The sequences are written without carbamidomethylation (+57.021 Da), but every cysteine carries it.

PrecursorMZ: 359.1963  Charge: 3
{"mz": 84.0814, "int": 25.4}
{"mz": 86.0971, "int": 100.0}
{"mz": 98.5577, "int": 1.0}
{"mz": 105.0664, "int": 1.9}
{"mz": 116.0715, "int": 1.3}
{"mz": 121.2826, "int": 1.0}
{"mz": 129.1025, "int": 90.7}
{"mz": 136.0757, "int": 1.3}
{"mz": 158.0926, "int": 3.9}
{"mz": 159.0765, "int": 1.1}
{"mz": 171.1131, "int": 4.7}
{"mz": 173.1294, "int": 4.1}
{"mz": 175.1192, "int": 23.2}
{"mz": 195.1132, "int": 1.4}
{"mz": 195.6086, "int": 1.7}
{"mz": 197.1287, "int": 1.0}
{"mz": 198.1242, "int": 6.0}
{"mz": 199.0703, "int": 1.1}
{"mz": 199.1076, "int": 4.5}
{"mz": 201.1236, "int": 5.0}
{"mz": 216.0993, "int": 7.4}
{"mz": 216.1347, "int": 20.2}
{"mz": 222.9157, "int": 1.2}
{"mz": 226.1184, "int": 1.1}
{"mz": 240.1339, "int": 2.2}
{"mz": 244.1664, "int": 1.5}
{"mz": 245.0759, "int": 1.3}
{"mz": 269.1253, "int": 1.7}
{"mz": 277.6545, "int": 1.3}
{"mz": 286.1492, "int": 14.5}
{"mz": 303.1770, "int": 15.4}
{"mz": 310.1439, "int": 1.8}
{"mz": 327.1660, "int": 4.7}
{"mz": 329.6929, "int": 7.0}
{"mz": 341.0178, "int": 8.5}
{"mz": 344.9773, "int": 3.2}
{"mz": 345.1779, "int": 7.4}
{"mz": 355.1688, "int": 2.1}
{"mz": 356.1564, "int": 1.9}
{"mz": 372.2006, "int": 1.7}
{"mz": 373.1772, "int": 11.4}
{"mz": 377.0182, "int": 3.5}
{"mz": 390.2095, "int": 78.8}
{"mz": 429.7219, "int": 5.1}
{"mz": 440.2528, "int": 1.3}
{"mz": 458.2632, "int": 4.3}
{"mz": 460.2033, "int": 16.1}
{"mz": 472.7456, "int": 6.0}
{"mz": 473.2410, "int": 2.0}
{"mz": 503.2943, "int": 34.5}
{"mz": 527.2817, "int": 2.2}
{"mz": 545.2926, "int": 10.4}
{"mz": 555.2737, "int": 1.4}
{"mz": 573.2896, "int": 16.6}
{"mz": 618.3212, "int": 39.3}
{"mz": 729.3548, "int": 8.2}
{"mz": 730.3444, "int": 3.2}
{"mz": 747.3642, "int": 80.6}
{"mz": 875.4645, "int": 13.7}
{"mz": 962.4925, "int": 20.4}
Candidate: LSKEDISQR (prob. 99%)
Chemical formula: C44H78N14O17
Theoretical neutral mass: 1074.5669 Da
Intensity explained: 78%
Backbone bonds with an ion: 8 of 8
Explained peaks: 84.0814 = imm(K-NH3), 86.0971 = imm(L/I), 158.0926 = y(1)-NH3+, 173.1294 = a(2)+, 175.1192 = y(1)+, 195.6086 = y(3)++, 198.1242 = int. SK-H2O, 201.1236 = b(2)+, 216.0993 = int. SQ, 216.1347 = int. SK, 245.0759 = int. ED, 286.1492 = y(2)-NH3+, 303.1770 = y(2)+, 327.1660 = int. SKE-H2O, 345.1779 = int. SKE, 372.2006 = y(3)-H2O+, 390.2095 = y(3)+, 429.7219 = y(7)-NH3++, 440.2528 = b(4)-H2O+, 458.2632 = b(4)+, 460.2033 = int. SKED, 472.7456 = y(8)-H2O++, 473.2410 = y(8)-NH3++, 503.2943 = y(4)+, 545.2926 = a(5)+, 555.2737 = b(5)-H2O+, 573.2896 = b(5)+, 618.3212 = y(5)+, 729.3548 = y(6)-H2O+, 730.3444 = y(6)-NH3+, 747.3642 = y(6)+, 875.4645 = y(7)+, 962.4925 = y(8)+

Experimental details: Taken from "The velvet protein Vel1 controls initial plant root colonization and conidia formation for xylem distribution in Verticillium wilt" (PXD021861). Sample source (organism): Verticillium dahliae JR2. Experimental condition: strain: JR2; material: mycelium; medium: potato dextrose medium; time: 72 h growth; extract: GFP-Trap affinity pull-down. Cleavage enzyme: trypsin. Spectrometer: Q Exactive HF. Fragment peaks have been charge-reduced to 1+ wherever their charge could be determined.